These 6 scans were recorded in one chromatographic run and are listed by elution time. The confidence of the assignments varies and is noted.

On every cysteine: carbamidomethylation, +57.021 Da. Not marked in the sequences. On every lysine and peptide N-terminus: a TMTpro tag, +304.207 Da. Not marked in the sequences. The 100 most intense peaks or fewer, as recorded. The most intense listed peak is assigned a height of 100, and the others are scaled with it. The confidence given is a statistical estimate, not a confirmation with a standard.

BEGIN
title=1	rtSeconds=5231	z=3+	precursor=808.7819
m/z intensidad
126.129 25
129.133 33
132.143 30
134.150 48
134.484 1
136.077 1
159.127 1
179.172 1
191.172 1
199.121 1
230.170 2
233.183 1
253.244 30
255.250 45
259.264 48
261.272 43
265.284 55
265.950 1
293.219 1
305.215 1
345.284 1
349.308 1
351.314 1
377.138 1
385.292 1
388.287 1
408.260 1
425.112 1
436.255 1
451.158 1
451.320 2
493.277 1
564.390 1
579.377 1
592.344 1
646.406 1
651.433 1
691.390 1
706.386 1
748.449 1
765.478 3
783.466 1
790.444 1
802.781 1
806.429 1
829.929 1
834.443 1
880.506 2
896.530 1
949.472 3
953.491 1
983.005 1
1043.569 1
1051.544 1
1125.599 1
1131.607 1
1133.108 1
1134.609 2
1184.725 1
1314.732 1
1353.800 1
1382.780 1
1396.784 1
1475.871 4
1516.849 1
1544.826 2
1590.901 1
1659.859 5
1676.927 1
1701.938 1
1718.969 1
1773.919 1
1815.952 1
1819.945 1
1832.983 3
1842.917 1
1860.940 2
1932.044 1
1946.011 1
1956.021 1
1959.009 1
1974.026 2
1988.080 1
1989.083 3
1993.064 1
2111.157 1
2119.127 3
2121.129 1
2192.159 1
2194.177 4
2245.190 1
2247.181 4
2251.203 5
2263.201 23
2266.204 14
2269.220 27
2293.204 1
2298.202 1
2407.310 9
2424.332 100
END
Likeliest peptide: MGVNQDKYDNSLK
Reliability: fairly high, 90%
Matched peaks: 451.320 [y1]; 651.433 [y3]; 765.478 [y4]; 880.506 [y5]; 1043.569 [y6]; 1475.871 [y7]; 1590.901 [y8]; 1718.969 [y9]; 1832.983 [y10]; 1989.083 [y12]; 436.255 [b1]; 493.277 [b2]; 592.344 [b3]; 706.386 [b4]; 834.443 [b5]; 949.472 [b6]; 691.390 [b7++]; 1544.826 [b8]; 1659.859 [b9]; 1773.919 [b10]; 1860.940 [b11]; 1974.026 [b12]; 748.449 [y4-NH3]; 1701.938 [y9-NH3]; 1842.917 [b11-H2O]; 1956.021 [b12-H2O]; 408.260 [a1]; 1516.849 [a8]; 802.781 [precursor-H2O+++]; 2424.332 [precursor]; 136.077 [Y immonium]; 305.215 [tag ion]; 126.129 [reporter]; 129.133 [reporter]; 132.143 [reporter]; 134.150 [reporter]

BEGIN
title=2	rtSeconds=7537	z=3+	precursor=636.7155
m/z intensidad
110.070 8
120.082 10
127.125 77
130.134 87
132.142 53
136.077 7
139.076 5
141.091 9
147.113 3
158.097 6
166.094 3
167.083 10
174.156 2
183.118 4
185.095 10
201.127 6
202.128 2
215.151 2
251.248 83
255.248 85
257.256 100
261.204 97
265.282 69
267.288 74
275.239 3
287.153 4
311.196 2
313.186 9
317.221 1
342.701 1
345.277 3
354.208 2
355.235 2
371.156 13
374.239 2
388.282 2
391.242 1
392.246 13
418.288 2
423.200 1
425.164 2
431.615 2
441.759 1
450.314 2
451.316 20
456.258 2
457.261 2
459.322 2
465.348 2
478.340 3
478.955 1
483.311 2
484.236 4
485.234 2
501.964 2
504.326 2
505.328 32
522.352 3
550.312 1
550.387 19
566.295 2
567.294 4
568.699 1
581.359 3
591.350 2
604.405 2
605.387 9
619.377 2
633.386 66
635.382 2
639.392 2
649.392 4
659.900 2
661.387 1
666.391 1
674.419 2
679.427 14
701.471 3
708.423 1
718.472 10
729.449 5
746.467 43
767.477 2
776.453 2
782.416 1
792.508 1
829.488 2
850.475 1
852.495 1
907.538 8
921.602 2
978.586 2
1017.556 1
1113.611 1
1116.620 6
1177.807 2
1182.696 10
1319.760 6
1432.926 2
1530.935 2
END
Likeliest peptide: SIQLPSADLEVK
Reliability: high, 99%
Matched peaks: 451.316 [y1]; 550.387 [y2]; 679.427 [y3]; 792.508 [y4]; 907.538 [y5]; 978.586 [y6]; 392.246 [b1]; 505.328 [b2]; 633.386 [b3]; 746.467 [b4]; 1116.620 [b8]; 729.449 [b4-NH3]; 605.387 [a3]; 718.472 [a4]; 355.235 [int IQL]; 371.156 [int PSAD]; 484.236 [int PSADL]; 127.125 [reporter]; 130.134 [reporter]; 132.142 [reporter]

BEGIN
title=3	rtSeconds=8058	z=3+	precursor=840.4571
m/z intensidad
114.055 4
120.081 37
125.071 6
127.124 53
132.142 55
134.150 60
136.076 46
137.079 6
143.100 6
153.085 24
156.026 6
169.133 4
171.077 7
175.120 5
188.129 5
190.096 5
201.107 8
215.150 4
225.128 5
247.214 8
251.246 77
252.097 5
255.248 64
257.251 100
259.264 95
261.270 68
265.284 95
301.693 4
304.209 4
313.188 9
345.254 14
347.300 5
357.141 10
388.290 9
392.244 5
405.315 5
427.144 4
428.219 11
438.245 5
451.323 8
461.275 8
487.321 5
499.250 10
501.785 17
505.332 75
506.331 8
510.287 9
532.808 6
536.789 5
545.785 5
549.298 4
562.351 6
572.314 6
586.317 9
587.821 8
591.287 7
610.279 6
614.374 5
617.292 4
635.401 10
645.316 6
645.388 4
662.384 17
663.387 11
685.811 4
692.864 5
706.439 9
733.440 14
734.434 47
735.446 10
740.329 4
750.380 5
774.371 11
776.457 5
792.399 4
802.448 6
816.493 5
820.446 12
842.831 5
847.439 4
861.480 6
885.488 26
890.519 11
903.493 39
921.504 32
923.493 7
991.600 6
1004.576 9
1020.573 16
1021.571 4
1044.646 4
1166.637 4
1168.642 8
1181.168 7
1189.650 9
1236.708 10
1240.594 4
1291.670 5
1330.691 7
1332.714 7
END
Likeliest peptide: SIPMSTVFYPSDGVAT[Dehydrated]EK
Reliability: low, 50%
Competing matches: SIPMSTVFYPSDGVATE[Dehydrated]K, low, 40%
Matched peaks for the leading candidate: 451.323 [y1]; 734.434 [y4]; 890.519 [y6]; 1189.650 [y9]; 750.380 [y11++]; 392.244 [b1]; 505.332 [b2]; 820.446 [b5]; 921.504 [b6]; 1020.573 [b7]; 1330.691 [b9]; 562.351 [y2-H2O]; 645.388 [y3-H2O]; 816.493 [y5-NH3]; 586.317 [y9-H2O++]; 487.321 [b2-H2O]; 802.448 [b5-H2O]; 903.493 [b6-H2O]; 357.141 [int PSDG]; 120.081 [F immonium]; 136.076 [Y immonium]; 127.124 [reporter]; 132.142 [reporter]; 134.150 [reporter]; 137.079 [Y immonium isotope]; 506.331 [b2 isotope]; 1021.571 [b7 isotope]

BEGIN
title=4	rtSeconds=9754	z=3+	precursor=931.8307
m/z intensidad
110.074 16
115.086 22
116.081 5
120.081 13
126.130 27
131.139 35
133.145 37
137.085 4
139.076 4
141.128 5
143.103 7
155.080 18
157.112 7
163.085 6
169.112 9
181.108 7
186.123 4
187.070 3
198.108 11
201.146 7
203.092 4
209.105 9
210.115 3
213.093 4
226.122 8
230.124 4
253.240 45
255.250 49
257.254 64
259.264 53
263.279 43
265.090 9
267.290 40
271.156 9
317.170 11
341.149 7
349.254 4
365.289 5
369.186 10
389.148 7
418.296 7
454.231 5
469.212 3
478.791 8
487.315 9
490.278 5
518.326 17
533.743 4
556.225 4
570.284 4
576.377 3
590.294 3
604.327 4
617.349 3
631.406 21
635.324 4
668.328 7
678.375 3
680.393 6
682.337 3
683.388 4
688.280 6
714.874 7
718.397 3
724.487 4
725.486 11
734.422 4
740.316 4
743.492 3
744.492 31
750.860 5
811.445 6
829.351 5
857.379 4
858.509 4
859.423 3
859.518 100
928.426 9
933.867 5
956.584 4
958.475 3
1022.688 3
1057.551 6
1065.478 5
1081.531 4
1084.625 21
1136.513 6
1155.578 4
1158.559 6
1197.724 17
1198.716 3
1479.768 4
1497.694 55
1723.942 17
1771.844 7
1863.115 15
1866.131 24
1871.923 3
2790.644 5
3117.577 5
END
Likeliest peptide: NVLLDPQLVPGGGASEMAVAHALTE
Reliability: fairly high, 90%
Matched peaks: 570.284 [y5]; 811.445 [y8]; 1158.559 [y11]; 1497.694 [y16]; 518.326 [b2]; 631.406 [b3]; 744.492 [b4]; 859.518 [b5]; 956.584 [b6]; 1084.625 [b7]; 1197.724 [b8]; 454.231 [int LDPQ]; 110.074 [H immonium]; 126.130 [reporter]; 131.139 [reporter]; 133.145 [reporter]

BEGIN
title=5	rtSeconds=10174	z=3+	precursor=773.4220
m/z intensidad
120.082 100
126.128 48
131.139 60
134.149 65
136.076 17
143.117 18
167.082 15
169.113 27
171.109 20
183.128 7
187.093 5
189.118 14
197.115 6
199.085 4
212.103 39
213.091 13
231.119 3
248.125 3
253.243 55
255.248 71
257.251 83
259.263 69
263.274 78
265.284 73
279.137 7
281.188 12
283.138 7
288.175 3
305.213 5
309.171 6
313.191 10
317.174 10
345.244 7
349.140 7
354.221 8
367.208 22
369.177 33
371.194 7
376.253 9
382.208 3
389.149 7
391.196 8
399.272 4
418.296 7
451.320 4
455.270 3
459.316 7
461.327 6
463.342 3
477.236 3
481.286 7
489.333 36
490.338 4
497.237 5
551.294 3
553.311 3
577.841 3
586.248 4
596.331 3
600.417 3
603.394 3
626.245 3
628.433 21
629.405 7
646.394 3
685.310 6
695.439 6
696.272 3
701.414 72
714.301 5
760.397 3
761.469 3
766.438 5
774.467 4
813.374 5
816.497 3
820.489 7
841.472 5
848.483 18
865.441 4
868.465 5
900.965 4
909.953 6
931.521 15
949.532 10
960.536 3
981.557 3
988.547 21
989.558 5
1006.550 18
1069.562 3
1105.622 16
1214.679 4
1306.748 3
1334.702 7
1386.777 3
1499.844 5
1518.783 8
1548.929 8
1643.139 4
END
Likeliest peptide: ALPDFTGVQTSDPNAVVIGL
Reliability: fairly high, 90%
Matched peaks: 376.253 [b1]; 489.333 [b2]; 701.414 [b4]; 848.483 [b5]; 949.532 [b6]; 1006.550 [b7]; 1105.622 [b8]; 931.521 [b6-H2O]; 988.547 [b7-H2O]; 1518.783 [b12-H2O]; 820.489 [a5]; 283.138 [int PNA]; 382.208 [int PNAV]; 120.082 [F immonium]; 305.213 [tag ion]; 126.128 [reporter]; 131.139 [reporter]; 134.149 [reporter]; 490.338 [b2 isotope]; 989.558 [b7-H2O isotope]

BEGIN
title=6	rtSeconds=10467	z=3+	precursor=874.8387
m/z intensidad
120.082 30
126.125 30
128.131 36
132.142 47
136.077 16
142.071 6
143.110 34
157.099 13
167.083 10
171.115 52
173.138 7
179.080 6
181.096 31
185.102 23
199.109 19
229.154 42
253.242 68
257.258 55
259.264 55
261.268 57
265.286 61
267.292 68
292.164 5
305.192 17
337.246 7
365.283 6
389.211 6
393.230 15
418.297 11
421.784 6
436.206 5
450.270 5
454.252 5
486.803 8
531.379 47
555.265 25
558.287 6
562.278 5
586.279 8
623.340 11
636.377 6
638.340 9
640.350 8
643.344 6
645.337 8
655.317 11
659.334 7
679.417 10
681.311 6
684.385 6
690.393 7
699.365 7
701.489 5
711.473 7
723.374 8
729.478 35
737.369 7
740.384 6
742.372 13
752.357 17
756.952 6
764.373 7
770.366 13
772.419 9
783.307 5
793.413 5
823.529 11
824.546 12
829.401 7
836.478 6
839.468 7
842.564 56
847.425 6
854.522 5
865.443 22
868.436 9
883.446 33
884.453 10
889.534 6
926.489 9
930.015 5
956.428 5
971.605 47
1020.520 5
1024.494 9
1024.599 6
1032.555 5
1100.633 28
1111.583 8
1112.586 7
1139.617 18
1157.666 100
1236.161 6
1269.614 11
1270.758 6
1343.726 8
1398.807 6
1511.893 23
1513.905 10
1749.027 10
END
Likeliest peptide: IIPTLEEGLQLPSPTATSQLPL
Reliability: high, 99%
Matched peaks: 229.154 [y2]; 1111.583 [y11]; 418.297 [b1]; 531.379 [b2]; 729.478 [b4]; 842.564 [b5]; 971.605 [b6]; 1157.666 [b8]; 1270.758 [b9]; 1398.807 [b10]; 1511.893 [b11]; 711.473 [b4-H2O]; 824.546 [b5-H2O]; 701.489 [a4]; 586.279 [int PTATSQ]; 126.125 [reporter]; 128.131 [reporter]; 132.142 [reporter]; 1112.586 [y11 isotope]

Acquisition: The sample under study is from Cricetulus griseus. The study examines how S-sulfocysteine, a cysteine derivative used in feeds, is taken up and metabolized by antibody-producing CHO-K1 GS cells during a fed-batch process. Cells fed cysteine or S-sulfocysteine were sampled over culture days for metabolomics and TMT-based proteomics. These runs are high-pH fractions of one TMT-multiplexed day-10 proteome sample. Experimental condition: run type: fraction series; strain: CHO-K1 GS; material: cells; extract: tryptic peptides, high pH reversed-phase fraction; fraction: fraction 3. The proteins underwent trypsin digestion. Measurements were performed with timsTOF Pro as the instrument.